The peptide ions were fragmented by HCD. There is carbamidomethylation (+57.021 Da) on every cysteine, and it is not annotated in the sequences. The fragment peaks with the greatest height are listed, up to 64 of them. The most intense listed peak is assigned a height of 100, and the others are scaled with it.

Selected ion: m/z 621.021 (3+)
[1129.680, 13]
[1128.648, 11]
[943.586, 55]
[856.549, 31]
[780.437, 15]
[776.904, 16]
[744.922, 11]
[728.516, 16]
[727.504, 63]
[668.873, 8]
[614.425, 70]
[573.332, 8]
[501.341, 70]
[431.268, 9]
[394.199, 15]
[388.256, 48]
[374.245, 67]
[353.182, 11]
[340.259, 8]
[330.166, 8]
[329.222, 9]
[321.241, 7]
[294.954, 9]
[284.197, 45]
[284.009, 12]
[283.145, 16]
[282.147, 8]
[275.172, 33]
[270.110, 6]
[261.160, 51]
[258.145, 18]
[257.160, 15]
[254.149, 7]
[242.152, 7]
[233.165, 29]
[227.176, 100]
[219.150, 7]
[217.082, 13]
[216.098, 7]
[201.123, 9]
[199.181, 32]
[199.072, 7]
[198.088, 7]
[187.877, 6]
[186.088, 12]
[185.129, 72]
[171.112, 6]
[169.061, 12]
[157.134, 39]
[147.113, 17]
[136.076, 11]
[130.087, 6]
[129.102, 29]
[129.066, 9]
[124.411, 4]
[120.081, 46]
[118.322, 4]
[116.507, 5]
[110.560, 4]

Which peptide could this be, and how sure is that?
LAVFSSQGQSELILLQK
Est. probability: 99%

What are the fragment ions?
{"immonium F": 120.081, "y1-H2O": 129.102, "y1-NH3": 130.087, "y1": 147.113, "a2": 157.134, "internal AV": 171.112, "b2": 185.129, "internal QG": 186.088, "internal SQ-H2O": 198.088, "internal SE-H2O": 199.072, "internal LI-CO": 199.181, "internal SQ": 216.098, "internal SE": 217.082, "internal LI": 227.176, "internal LQ": 242.152, "y2-H2O": 257.160, "y2-NH3": 258.145, "y2": 275.172, "b3": 284.197, "internal SEL": 330.166, "internal LIL": 340.259, "y3": 388.256, "b4": 431.268, "y4": 501.341, "y5": 614.425, "y6": 727.504, "y7": 856.549, "y8": 943.586}

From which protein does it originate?
eIF5-mimic protein 1 (BZW2, Q9Y6E2), residues 329 to 345.

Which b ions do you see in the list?
b2, b3 and b4.